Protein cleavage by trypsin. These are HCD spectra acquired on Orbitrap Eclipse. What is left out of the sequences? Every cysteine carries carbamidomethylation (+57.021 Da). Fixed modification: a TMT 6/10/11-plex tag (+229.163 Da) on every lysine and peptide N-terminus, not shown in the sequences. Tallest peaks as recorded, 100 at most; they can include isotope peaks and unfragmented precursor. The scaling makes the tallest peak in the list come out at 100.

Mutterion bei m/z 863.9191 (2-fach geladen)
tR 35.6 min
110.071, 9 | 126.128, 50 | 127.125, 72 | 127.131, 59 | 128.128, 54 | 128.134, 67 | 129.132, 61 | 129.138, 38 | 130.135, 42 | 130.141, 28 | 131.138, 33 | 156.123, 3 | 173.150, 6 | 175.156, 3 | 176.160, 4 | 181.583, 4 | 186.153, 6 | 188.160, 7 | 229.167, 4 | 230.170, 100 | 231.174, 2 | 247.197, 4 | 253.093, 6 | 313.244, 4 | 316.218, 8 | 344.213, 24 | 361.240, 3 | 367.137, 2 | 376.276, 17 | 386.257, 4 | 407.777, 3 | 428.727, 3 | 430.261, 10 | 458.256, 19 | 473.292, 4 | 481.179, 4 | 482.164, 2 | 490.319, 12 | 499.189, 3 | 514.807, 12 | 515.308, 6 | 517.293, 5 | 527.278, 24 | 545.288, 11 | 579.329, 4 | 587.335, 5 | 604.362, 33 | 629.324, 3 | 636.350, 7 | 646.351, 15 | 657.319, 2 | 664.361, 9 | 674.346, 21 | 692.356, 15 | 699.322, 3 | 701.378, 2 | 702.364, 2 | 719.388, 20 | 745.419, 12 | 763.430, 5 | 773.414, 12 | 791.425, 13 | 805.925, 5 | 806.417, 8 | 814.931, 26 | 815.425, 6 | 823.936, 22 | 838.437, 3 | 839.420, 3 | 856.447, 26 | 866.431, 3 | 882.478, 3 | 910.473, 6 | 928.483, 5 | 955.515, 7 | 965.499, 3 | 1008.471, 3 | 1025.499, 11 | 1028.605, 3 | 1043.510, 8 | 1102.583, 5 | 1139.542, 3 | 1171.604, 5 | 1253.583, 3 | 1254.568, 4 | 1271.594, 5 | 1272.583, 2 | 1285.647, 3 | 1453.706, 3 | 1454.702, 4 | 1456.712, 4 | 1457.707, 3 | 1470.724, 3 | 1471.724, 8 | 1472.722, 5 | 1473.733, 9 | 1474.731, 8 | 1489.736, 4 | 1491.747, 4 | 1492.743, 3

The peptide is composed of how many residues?
It contains 10 residues.

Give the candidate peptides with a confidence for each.
NNS[Phospho]FVHDNNK (0.99)

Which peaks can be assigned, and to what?
y1+ at 376.28; y2+ at 490.32; y3+ at 604.36; y4+ at 719.39; y5+ at 856.45; y5++ at 428.73; y6+ at 955.52; y7+ at 1102.58; b1+ at 344.21; b2+ at 458.26; y2-NH3+ at 473.29; y3-NH3+ at 587.34; y4-H2O+ at 701.38; y4-NH3+ at 702.36; y5-H2O+ at 838.44; y5-NH3+ at 839.42; y8-H3PO4+ at 1171.60; y9-H3PO4+ at 1285.65; b3-H3PO4+ at 527.28; b4-H3PO4+ at 674.35; b5-H3PO4+ at 773.41; b6-H3PO4+ at 910.47; b7-H3PO4+ at 1025.50; b8-H3PO4+ at 1139.54; b9-H3PO4+ at 1253.58; a1+ at 316.22; a2+ at 430.26; precursor-H3PO4++ at 814.93; int HD at 253.09; int HDN at 367.14; int HDNN at 481.18; immonium H at 110.07; cleaved tag at 230.17; reporter at 126.13; reporter at 127.13; reporter at 127.13; reporter at 128.13; reporter at 128.13; reporter at 129.13; reporter at 129.14; reporter at 130.14; reporter at 130.14; reporter at 131.14; cleaved tag M+1 at 231.17

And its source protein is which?
Uncharacterized protein (PF3D7_1238500, Q8I538), residues 719 to 728.

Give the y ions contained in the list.
y1, y2, y3, y4, y5, y6 and y7.